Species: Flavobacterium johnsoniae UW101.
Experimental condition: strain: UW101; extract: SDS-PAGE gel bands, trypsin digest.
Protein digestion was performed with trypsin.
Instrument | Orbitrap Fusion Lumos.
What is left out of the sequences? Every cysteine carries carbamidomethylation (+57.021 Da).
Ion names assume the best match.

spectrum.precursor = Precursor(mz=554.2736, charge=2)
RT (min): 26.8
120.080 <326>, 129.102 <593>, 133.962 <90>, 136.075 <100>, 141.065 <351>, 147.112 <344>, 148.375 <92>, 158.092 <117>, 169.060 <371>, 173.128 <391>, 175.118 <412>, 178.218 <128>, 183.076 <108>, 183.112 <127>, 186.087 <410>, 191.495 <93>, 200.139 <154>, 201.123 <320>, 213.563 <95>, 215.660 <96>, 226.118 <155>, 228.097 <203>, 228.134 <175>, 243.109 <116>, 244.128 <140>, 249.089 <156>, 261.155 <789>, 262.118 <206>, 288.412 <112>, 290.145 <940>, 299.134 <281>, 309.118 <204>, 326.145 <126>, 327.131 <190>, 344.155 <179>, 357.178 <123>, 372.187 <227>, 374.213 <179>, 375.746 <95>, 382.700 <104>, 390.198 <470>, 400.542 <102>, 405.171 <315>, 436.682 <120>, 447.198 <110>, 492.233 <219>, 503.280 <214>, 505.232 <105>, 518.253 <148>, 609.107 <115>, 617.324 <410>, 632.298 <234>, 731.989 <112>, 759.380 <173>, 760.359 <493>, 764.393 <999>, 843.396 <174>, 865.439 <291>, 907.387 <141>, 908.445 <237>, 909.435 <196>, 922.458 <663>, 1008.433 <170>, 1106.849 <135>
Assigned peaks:
120.080	immonium F
129.102	y1-H2O
147.112	y1
158.092	a2
169.060	b2-NH3
186.087	b2
200.139	NI-CO internal
228.134	NI internal
243.109	b3
244.128	y2-NH3
261.155	y2
262.118	FN internal
326.145	b4-H2O
327.131	b4-NH3
344.155	b4
357.178	NIE internal
372.187	y3-H2O
382.700	y6++
390.198	y3
503.280	y4
617.324	y5
764.393	y6
865.439	y7
922.458	y8
Possible identities:
* ANGTFNIENK | 99%
Formula: C47H74N14O17 | Calculated mass: 1106.5356 Da | Mass error: -2.7 ppm | Backbone bonds with an ion: 8 of 9 | Precursor neutral mass: 1106.533 Da